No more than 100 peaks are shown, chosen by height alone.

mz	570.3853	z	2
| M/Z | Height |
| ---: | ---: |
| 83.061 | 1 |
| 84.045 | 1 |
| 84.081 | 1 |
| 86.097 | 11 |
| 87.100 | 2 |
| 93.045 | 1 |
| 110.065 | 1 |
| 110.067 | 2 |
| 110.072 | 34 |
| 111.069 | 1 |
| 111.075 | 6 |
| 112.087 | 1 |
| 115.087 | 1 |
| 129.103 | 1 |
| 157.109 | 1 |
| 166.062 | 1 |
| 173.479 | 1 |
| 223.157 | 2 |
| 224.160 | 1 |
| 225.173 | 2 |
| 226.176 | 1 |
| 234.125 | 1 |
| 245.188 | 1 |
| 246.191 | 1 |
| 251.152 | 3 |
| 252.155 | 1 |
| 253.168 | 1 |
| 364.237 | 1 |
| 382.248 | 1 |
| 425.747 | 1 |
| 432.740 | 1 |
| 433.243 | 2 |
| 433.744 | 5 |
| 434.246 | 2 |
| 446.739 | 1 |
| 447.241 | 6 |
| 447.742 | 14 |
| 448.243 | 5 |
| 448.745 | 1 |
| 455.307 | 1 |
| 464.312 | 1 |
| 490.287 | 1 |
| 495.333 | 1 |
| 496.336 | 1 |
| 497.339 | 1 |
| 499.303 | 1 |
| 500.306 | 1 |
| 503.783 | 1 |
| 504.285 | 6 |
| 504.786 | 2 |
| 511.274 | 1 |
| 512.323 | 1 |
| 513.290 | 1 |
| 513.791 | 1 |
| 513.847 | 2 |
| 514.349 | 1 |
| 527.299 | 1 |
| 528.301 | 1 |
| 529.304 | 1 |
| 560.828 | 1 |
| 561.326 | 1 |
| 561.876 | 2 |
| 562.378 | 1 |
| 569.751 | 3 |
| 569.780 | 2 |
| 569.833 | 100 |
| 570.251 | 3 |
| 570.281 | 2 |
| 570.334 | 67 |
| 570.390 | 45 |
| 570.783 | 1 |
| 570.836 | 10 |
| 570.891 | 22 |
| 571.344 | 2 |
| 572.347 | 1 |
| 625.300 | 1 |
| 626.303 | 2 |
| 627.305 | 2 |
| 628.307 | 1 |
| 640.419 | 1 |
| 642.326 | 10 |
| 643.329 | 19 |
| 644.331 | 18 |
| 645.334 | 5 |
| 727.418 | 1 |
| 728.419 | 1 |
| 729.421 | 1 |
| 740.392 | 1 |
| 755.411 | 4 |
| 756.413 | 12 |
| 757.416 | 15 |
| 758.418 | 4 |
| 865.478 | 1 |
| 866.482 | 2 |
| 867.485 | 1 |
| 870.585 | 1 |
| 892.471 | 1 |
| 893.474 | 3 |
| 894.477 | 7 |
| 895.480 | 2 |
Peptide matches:
1) RLLEKIRVL - very likely, 90%
Mods: none | Matched intensity: 17% | Protein's organism: Homo sapiens | Measured neutral mass: 1138.756 Da
Labelled peaks:
84.045  E-H2O immonium
84.081  K-NH3 immonium
86.097  L/I immonium
87.100  L/I immonium 13C
112.087  R-NH3 immonium
253.168  b2-NH3
455.307  b7^2+
512.323  b4
561.876  precursor-NH3^2+
562.378  precursor-NH3^2+ 13C
570.390  precursor^2+
570.891  precursor^2+ 13C
640.419  b5
870.585  y7
Likely interfering peptide: RLQEDLHIL (2+, m/z 568.83): y2 245.188, y3 382.248, y4 495.333, b4 527.299, b5 642.326, b6 755.411, b7 892.471

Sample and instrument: organism=Homo sapiens. Sample details: run type: fraction series; strain: SK-N-MC expressing HLA-A*02:01; material: cells; health: Ewing sarcoma; treatment: interferon gamma; dose: 100 IU/mL; time: 24 h; extract: HLA class I peptides (bb7.2 immunoprecipitation); fraction: 3. No protease digestion was performed before the peptides were measured. Acquired on Orbitrap Fusion with HCD.